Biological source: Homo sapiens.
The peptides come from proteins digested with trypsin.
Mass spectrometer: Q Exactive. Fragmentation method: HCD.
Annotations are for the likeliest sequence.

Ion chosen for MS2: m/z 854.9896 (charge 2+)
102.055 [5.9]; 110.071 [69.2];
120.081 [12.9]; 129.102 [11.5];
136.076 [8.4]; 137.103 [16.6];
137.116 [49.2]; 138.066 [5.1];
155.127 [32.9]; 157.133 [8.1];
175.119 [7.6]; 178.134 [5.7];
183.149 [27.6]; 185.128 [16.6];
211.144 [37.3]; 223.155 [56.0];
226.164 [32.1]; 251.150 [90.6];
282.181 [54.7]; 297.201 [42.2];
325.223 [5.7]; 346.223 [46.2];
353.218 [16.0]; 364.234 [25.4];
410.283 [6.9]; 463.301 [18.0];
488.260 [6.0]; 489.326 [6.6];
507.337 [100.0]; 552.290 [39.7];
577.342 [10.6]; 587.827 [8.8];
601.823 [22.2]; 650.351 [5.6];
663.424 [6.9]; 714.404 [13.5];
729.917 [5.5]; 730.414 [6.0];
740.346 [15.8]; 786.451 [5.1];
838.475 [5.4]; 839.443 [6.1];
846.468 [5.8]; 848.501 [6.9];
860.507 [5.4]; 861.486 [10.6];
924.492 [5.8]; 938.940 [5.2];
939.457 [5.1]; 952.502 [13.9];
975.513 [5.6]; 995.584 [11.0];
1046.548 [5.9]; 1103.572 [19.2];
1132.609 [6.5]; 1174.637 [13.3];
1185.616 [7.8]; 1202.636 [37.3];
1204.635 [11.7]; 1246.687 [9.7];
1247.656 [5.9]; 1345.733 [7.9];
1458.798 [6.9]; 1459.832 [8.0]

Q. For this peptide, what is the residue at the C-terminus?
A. Lysine (K)

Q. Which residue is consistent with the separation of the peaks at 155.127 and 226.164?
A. They sit 71.037 apart, and that matches alanine (A) (residue mass 71.037).

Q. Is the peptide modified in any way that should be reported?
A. Yes, record a heavy SILAC label on K16.

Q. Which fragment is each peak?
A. 155.13 = y1, 226.16 = y2, 297.20 = y3, 410.28 = y4, 507.34 = y5, 663.42 = y7, 848.50 = y9, 995.58 = y10, 1246.69 = y12, 1345.73 = y13, 729.92 = y14 2+, 786.45 = y15 2+, 251.15 = b2, 364.23 = b3, 463.30 = b4, 577.34 = b5, 714.40 = b6, 975.51 = b8, 488.26 = b8 2+, 1046.55 = b9, 1103.57 = b10, 552.29 = b10 2+, 1202.64 = b11, 601.82 = b11 2+, 650.35 = b12 2+, 137.12 = y1-H2O, 346.22 = b3-H2O, 1185.62 = b11-NH3, 223.16 = a2, 1174.64 = a11, 846.47 = precursor-NH3 2+, 157.13 = internal LA-CO, 183.15 = internal PL-CO, 185.13 = internal LA, 211.14 = internal PL, 282.18 = internal PLA, 353.22 = internal PLAA, 110.07 = imm H, 120.08 = imm F, 730.41 = y14 2+ 13C

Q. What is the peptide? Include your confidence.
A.
  HLLVNHFNAGVPLAAK(+8) (99%)